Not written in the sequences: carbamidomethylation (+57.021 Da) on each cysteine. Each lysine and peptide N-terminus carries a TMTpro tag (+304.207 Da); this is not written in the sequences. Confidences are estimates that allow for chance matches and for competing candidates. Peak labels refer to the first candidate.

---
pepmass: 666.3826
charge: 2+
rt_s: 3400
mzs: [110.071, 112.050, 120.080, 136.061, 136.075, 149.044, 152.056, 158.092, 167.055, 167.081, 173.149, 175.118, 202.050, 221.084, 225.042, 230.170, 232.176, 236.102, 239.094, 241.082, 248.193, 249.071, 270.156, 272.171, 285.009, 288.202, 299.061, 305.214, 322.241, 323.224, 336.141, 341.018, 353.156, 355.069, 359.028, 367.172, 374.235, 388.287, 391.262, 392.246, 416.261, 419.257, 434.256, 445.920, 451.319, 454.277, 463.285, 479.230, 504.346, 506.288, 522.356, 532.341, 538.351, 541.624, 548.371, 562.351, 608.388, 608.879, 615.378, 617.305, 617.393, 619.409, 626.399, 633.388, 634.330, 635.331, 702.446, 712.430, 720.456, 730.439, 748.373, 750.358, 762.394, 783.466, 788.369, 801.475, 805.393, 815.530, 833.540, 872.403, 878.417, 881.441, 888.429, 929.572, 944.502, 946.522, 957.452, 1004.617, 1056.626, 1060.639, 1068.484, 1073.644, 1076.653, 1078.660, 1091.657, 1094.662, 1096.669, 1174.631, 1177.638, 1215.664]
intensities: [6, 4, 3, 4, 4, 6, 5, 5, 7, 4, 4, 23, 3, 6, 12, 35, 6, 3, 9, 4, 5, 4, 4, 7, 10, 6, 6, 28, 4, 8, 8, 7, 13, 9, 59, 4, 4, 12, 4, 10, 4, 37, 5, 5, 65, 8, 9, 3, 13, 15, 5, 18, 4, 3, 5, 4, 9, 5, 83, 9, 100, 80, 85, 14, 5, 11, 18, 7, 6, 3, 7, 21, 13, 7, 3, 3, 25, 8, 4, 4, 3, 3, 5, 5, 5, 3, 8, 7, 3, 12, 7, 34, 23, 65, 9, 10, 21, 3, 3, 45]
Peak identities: 305.214: tag ion | 451.319: y1 | 504.346: a3 | 532.341: b3 | 548.371: y2 | 615.378: b4-H3PO4 | 617.393: parent-H3PO4^2 | 619.409: y3 | 702.446: y4-H3PO4 | 783.466: b6-H3PO4 | 881.441: b6
Candidates:
1. AGVT[Phospho]APK (0.90)
Mods: phosphorylation on T4
Monoisotopic mass: 1330.7507 Da
Mass error: -0.0 ppm
Share of listed intensity explained: 30%
Bonds covered: 4 of 6
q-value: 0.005
Protein match: Ankyrin repeat and LEM domain-containing protein 2 (Ankle2, Q6P1H6)
Position in protein: 195-201

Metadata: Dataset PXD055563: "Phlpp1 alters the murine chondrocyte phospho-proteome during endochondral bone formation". The sample was obtained from Mus musculus. The study asks whether the phosphatases Phlpp1 and Phlpp2 regulate endochondral ossification and how their loss changes chondrocyte signaling. Chondrocytes from wild type, Phlpp1-/-, Phlpp2-/- and Phlpp1/2 double knockout mice were profiled by TMTpro-multiplexed total and phospho-proteomics, alongside transcriptomics. Conditions of this sample: material: chondrocytes; extract: phosphopeptide enriched (Fe-NTA); fraction: 12. Proteolysis was carried out with trypsin. Which instrument? Orbitrap Fusion Lumos.